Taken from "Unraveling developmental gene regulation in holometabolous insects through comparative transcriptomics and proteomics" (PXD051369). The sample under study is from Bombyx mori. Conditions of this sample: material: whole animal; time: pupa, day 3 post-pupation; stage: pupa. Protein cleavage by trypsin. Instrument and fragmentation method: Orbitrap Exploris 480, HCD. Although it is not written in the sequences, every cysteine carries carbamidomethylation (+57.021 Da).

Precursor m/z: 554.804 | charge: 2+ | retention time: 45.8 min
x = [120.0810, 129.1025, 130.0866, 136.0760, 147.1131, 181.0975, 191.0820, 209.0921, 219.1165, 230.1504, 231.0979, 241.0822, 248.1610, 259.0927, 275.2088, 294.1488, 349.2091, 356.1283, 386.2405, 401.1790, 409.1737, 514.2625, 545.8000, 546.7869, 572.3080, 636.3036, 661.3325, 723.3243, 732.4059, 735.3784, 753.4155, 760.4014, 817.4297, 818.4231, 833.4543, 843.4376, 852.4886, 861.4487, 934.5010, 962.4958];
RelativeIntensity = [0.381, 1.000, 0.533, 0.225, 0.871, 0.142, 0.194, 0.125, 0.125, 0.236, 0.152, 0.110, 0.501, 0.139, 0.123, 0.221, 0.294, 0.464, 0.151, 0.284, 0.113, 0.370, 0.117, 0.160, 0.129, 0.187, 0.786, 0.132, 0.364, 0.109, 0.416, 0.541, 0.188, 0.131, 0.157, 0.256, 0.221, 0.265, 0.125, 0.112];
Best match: REDIFVTTK, 50% / REDLFVTTK, 50%
Mass alone cannot separate the I and L versions.
Neutral mass: 1107.593 Da
Ion assignments for the leading candidate:
120.08  immonium F
129.10  y1-H2O
130.09  y1-NH3
147.11  y1
230.15  y2-H2O
248.16  y2
349.21  y3
401.18  b3
514.26  b4
545.80  precursor-H2O^2
661.33  b5
732.41  a6
760.40  b6
833.45  a7
843.44  b7-H2O
861.45  b7
934.50  a8
962.50  b8